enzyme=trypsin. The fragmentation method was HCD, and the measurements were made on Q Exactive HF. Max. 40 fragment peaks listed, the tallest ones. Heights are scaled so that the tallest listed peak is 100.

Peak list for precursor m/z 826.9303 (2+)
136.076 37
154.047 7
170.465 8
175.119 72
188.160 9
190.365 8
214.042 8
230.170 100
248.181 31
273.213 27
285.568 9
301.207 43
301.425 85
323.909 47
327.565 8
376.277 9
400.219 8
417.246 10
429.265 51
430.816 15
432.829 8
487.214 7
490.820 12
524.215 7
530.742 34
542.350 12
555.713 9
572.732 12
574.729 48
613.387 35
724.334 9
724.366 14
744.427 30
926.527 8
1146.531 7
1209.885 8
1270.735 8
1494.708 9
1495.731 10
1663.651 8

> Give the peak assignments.
y1 = 175.119; y3 = 417.246; b1 = 301.207; b2 = 429.265; b3 = 542.350; b4 = 613.387; b5 = 744.427; y3-NH3 = 400.219; a1 = 273.213; Y immonium = 136.076; cleaved tag = 230.170

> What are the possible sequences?
* [+229.1629]-AQIAMYEAELER	0.99

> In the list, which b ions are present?
b1, b2, b3, b4 and b5.

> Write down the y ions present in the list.
y1 and y3.

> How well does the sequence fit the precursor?
We calculate m/z 826.9294, so the error is +1.1 ppm.